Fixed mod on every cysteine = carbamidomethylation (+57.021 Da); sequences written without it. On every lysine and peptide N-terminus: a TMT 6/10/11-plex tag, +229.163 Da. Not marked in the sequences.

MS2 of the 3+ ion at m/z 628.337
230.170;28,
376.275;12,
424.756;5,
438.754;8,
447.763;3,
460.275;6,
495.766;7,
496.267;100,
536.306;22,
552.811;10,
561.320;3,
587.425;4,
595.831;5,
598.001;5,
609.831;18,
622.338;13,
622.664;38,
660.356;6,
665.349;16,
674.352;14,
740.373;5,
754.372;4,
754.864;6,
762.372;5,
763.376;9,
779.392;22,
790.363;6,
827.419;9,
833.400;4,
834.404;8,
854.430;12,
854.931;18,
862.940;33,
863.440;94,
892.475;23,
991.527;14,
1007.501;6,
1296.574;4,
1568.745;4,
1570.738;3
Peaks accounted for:
376.28  y1
536.31  y2
665.35  y3
779.39  y4
892.48  y5
1007.50  y6
1296.57  y8
587.43  b1
438.75  b3++
991.53  b4
496.27  b4++
552.81  b5++
609.83  b6++
674.35  b7++
754.37  b8++
762.37  y4-NH3
622.34  parent-H2O+++
622.66  parent-NH3+++
230.17  cleaved tag
First choice: KCEDINECK
Estimated confidence: very high
Mods: only the fixed ones
Elemental formula: C70[13C]12H138N17[15N]3O25S2
Matched intensity: 59%
Bond coverage: 7 of 8
Neutral mass: 1881.989 Da
Order not shown by the fragments: C2-E3

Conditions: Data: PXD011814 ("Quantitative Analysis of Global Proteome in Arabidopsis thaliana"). This sample is of Arabidopsis thaliana origin. Experimental condition: material: seedling. The protease used was trypsin. Instrument and fragmentation method: Q Exactive, HCD.